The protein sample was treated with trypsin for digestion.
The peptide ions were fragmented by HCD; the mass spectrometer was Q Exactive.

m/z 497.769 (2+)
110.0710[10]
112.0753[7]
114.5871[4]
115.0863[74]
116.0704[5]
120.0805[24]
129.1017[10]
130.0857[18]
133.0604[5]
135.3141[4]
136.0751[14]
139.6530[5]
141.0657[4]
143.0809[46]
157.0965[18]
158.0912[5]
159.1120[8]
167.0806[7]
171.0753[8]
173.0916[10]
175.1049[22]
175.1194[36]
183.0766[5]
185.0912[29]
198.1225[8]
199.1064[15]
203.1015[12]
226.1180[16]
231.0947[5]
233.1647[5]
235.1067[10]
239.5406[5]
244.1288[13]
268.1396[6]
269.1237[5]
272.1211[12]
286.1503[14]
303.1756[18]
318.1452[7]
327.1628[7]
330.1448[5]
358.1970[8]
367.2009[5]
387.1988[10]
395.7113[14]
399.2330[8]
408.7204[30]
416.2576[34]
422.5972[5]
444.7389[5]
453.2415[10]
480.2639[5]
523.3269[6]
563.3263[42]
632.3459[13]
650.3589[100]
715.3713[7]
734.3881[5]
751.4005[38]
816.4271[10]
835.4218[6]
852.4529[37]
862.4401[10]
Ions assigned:
- y1 +R, 175.12
- y2 +Q, 303.18
- y3 +L, 416.26
- y4 +F, 563.33
- y5 +S, 650.36
- y6 +T, 751.40
- y7 +T, 852.45
- b2 +AA, 143.08
- b3 +T, 244.13
- y1-NH3, 158.09
- y2-NH3, 286.15
- y3-NH3, 399.23
- y5-H2O, 632.35
- y6-H2O++, 367.20
- y7-NH3, 835.42
- y8-H2O++, 453.24
- b3-H2O, 226.12
- b4-H2O, 327.16
- a2, 115.09
- int AT, 173.09
- int TT-CO, 175.10
- int TT-H2O, 185.09
- int TT, 203.10
- int SF, 235.11
- Imm-F, 120.08
Leading candidate: AATTSFLQR (prob. 0.99)
Chemical formula: C43H71N13O14 | Intensity explained: 66% | Measured neutral mass: 993.523 Da | Stretches of unproven order: none